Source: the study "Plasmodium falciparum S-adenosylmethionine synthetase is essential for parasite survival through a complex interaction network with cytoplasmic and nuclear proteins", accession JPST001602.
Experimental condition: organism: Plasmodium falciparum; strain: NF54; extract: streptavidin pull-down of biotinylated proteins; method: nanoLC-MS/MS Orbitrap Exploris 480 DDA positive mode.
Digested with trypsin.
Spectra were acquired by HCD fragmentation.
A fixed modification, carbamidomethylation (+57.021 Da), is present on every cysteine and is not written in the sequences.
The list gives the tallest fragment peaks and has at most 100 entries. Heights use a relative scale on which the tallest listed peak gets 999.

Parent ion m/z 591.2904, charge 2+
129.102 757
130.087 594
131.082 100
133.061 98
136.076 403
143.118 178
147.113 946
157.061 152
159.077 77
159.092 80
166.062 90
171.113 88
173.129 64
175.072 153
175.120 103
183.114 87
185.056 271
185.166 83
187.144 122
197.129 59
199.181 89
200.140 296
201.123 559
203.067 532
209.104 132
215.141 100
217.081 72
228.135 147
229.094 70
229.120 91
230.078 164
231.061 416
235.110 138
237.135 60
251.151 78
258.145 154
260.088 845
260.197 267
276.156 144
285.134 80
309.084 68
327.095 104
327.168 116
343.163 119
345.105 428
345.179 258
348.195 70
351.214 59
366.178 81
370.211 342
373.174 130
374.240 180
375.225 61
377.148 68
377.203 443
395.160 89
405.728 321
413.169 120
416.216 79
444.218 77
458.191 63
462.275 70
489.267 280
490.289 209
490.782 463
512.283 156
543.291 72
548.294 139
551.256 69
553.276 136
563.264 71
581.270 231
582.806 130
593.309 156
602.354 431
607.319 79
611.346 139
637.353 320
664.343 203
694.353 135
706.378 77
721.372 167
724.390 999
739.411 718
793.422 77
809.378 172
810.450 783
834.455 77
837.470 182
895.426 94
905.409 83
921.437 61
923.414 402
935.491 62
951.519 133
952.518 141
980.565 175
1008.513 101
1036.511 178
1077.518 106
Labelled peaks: 147.11 [y1], 276.16 [y2], 377.20 [y3], 490.29 [y4], 637.35 [y5], 724.39 [y6], 837.47 [y7], 951.52 [y8], 231.06 [b2], 345.11 [b3], 458.19 [b4], 129.10 [y1-H2O], 130.09 [y1-NH3], 258.15 [y2-H2O], 706.38 [y6-H2O], 327.10 [b3-H2O], 203.07 [a2], 343.16 [internal DNI], 348.20 [internal ISF], 952.52 [y8+i]
Peptide call: DDNISFLTEK
Confidence in the match: almost certain
Competing matches: none close
Modifications: none
Molecular formula: C51H80N12O20
Monoisotopic mass: 1180.5612 Da
Explained intensity: 33%
Measured neutral mass: 1180.566 Da
Residues the ladder does not order: none